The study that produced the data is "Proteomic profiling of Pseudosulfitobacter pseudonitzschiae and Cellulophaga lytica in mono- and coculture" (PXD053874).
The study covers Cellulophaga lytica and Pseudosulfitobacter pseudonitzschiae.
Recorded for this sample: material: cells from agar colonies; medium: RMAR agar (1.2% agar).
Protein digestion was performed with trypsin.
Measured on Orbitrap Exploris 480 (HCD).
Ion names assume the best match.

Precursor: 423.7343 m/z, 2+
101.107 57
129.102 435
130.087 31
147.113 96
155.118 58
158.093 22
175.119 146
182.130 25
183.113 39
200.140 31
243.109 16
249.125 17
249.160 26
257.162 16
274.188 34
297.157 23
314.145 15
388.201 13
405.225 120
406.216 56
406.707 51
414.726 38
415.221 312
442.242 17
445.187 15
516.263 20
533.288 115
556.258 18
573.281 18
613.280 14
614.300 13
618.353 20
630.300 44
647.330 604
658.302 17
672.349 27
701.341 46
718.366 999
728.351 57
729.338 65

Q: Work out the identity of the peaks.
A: 101.107 -> a1, 158.093 -> y1-NH3, 175.119 -> y1, 182.130 -> b2-H2O, 183.113 -> b2-NH3, 200.140 -> b2, 243.109 -> int(NQ), 257.162 -> y2-NH3, 274.188 -> y2, 297.157 -> b3-NH3, 314.145 -> int(ANQ), 388.201 -> y3-NH3, 405.225 -> y3, 414.726 -> precursor-H2O++, 415.221 -> precursor-NH3++, 442.242 -> b4, 445.187 -> int(ANQM), 516.263 -> y4-NH3, 533.288 -> y4, 556.258 -> b5-NH3, 573.281 -> b5, 630.300 -> y5-NH3, 647.330 -> y5, 672.349 -> b6, 701.341 -> y6-NH3, 718.366 -> y6

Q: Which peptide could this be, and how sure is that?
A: KANQMVR (99%)

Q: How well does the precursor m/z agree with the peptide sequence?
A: Taking 423.7344 as the calculated m/z, the error equals -0.1 ppm.

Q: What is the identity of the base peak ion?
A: The peak at m/z 718.366 comes from y6, that is, the last 6 residues (ANQMVR), charge 1+.